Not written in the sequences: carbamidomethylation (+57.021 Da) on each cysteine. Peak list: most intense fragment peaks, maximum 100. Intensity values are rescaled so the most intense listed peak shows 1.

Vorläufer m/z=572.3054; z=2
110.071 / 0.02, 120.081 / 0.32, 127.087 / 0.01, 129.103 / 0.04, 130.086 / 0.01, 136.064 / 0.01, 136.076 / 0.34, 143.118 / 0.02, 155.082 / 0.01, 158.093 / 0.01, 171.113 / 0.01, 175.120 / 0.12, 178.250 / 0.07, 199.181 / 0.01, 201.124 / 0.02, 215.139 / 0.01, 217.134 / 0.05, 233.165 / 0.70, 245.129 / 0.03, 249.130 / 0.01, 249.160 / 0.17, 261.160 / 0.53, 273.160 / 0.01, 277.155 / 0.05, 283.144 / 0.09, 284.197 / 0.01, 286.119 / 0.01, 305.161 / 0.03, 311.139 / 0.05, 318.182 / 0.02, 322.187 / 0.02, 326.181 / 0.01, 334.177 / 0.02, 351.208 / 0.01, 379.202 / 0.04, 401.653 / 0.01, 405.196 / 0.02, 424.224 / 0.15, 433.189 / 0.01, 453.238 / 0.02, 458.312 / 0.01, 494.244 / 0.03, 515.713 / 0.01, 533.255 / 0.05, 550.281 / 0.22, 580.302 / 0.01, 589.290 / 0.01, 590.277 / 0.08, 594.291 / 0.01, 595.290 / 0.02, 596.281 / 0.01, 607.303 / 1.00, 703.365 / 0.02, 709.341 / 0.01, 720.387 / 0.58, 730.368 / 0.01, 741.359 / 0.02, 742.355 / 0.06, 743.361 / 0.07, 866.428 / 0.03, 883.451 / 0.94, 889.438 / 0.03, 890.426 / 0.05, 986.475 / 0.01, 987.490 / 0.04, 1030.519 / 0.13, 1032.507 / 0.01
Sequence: LFYLGPMFR, probability 99%
Formula: C57H82N12O11S | Bonds covered: 7 of 8 | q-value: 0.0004 | Order taken from the database: P6-M7
Interpreted peaks:
  175.12 y1
  322.19 y2
  550.28 y4
  607.30 y5
  720.39 y6
  883.45 y7
  1030.52 y8
  261.16 b2
  424.22 b3
  158.09 y1-NH3
  305.16 y2-NH3
  533.26 y4-NH3
  590.28 y5-NH3
  703.37 y6-NH3
  866.43 y7-NH3
  233.17 a2
  127.09 int GP-CO
  143.12 int LG-CO
  155.08 int GP
  171.11 int LG
  249.16 int YL-CO
  277.16 int YL
  283.14 int FY-CO
  311.14 int FY
  334.18 int YLG
  433.19 int GPMF
  120.08 imm F
  136.08 imm Y

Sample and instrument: Organism(s): Moorella thermoacetica ATCC 39073. Recorded for this sample: strain: ATCC 39073. Digestion protease: trypsin. Instrument = Orbitrap Fusion Lumos; fragmentation = HCD.